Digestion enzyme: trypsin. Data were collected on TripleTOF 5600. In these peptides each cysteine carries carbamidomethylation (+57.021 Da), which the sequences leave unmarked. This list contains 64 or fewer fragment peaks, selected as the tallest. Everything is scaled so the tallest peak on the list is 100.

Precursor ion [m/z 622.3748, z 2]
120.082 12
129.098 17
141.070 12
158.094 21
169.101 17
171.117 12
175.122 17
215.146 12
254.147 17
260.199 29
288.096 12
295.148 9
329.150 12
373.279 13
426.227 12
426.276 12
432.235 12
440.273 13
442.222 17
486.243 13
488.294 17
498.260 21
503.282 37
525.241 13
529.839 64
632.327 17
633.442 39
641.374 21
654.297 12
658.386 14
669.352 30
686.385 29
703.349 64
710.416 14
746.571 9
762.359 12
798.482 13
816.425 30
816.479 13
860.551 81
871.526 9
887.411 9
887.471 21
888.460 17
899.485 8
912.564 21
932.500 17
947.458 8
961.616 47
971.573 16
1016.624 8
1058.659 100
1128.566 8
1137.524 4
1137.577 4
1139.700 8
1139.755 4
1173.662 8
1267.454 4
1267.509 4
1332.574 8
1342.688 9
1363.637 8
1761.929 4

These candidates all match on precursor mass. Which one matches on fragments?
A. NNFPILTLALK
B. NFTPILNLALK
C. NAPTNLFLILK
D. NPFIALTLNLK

C fits best. Series b and y, matched ions: 1 for A, 2 for B, 7 for C and 1 for D.

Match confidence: 99%
Ions assigned: 120.082 [immonium F], 158.094 [a2], 260.199 [y2], 373.279 [y3], 488.294 [internal NLFL], 529.839 [y9^2+], 633.442 [y5], 860.551 [y7], 961.616 [y8], 1058.659 [y9]